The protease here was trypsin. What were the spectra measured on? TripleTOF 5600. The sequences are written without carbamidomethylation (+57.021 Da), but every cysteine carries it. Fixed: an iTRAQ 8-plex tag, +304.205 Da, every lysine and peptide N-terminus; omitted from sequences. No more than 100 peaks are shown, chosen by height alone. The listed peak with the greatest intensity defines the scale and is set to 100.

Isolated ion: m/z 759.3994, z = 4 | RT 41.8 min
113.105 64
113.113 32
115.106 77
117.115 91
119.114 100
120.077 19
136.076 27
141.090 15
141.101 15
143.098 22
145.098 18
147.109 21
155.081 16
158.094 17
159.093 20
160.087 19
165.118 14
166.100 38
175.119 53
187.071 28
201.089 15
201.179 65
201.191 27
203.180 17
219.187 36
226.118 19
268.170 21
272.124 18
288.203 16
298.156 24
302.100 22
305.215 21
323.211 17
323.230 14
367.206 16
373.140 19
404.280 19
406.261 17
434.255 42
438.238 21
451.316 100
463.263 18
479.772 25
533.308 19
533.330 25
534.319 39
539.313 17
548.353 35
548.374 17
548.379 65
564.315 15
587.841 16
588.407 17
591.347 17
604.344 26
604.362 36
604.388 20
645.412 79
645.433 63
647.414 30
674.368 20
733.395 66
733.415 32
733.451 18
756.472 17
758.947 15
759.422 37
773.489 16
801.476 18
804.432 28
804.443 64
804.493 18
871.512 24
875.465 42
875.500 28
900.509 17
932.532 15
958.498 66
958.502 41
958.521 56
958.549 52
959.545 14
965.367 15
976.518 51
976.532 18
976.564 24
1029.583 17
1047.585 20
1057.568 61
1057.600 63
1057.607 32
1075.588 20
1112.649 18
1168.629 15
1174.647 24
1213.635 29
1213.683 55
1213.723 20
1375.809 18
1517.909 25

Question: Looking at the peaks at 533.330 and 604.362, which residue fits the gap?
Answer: The two peaks differ by 71.032; this matches alanine (A), residue mass 71.037.

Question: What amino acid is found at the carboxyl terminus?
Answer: That is lysine (K).

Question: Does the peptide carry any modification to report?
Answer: No.

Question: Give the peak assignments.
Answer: y1+ = 451.316, y2+ = 548.374, y3+ = 645.433, y3++ = 323.211, y4+ = 773.489, b1+ = 434.255, b2+ = 533.330, b3+ = 604.362, b4+ = 733.395, b5+ = 804.443, b6+ = 875.465, b7+ = 976.532, b8+ = 1075.588, b9+ = 1174.647, b7-H2O+ = 958.521, b8-H2O+ = 1057.568, a1+ = 406.261, int. AEA = 272.124, int. GED = 302.100, intact tag = 305.215, reporter = 113.105, reporter = 113.113, reporter = 115.106, reporter = 117.115, reporter = 119.114

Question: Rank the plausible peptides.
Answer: EVAEAATVVAAAEAGAGEDASSQPPK
Probability correct: 99%

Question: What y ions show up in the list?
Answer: y1, y2, y3 and y4.